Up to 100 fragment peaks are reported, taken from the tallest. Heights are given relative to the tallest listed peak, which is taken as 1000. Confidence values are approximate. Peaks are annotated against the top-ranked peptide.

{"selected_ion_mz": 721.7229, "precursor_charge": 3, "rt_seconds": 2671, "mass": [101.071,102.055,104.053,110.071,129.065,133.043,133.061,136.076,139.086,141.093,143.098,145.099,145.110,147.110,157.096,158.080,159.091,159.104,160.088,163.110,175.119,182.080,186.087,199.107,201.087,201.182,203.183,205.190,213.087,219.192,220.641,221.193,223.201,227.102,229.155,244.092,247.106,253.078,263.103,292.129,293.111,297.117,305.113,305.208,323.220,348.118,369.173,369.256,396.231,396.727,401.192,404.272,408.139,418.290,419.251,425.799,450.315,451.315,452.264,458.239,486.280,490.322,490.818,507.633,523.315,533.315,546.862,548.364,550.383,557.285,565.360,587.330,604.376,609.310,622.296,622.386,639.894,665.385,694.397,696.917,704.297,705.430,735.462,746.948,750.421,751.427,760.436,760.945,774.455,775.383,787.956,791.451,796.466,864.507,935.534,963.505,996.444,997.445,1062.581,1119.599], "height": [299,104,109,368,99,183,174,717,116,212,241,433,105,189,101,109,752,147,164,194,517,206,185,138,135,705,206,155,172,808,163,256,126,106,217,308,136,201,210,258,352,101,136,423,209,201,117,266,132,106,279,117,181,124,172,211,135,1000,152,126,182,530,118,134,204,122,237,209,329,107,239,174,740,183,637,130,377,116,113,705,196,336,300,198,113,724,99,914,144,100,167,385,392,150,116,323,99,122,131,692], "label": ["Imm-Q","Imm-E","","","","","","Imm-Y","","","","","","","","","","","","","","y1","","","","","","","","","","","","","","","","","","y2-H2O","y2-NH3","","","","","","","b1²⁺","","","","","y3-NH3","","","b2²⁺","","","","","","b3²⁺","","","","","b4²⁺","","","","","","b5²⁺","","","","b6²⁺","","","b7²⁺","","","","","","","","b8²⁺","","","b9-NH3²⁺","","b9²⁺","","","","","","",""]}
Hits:
- [iTRAQ8plex]-K[iTRAQ8plex]LELDANQAFDQY, confident, 99%
Calculated mass: 2162.1469 Da
Precursor mass error: -0.0 ppm
Intensity explained: 26%
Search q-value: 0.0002
Observed mass: 2162.147 Da
Cleavage: one end was not made by the enzyme
Residues whose order the peaks leave open: F10-Q12

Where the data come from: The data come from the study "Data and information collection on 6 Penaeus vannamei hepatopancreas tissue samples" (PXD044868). Sample species: Penaeus vannamei. The sample was digested using trypsin. Data were collected on Q Exactive HF.